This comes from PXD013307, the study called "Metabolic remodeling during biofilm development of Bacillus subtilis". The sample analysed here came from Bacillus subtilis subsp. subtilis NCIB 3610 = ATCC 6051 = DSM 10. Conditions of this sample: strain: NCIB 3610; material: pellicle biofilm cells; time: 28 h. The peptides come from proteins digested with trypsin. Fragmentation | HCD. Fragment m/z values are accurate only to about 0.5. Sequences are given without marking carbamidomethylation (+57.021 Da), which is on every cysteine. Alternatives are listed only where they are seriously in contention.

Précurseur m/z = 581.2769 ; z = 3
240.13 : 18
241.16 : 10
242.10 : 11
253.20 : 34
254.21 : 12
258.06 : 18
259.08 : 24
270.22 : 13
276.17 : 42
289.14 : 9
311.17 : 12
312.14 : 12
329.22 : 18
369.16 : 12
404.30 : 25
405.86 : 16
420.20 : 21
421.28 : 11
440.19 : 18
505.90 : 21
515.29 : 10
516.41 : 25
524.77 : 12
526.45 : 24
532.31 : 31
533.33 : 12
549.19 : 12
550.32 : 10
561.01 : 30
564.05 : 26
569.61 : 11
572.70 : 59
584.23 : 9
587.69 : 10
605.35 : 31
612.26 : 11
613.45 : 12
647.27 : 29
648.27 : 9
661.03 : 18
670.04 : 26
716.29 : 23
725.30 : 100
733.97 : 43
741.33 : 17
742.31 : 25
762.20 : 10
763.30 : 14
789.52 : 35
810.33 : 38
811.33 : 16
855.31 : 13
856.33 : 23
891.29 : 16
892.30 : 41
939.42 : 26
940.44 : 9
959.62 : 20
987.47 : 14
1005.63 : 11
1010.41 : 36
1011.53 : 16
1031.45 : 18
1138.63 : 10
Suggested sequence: FQQEAQAEYDQTRK 0.99
Calculated mass: 1740.8067 Da
Precursor error: +1.2 ppm
Intensity explained: 36%
Bond coverage: 8 of 13
Protein match: Peptide chain release factor 1 (prfA, P45872)
Location: 280-293
Taxon: Bacillus subtilis
Order taken from the database: F1-Q2, Q3-E4, Q11-K14
Fragment annotation: 532.31 [y4], 647.27 [y5], 810.33 [y6], 405.86 [y6++], 939.42 [y7], 1010.41 [y8], 505.90 [y8++], 1138.63 [y9], 569.61 [y9++], 605.35 [y10++], 733.97 [y12++], 276.17 [b2], 258.06 [b2-H2O], 259.08 [b2-NH3], 404.30 [y3 or b3], 515.29 [y4-NH3 or b4-H2O], 670.04 [y11++ or b11++], 648.27 [y5 isotope], 811.33 [y6 isotope], 940.44 [y7 isotope], 1011.53 [y8 isotope]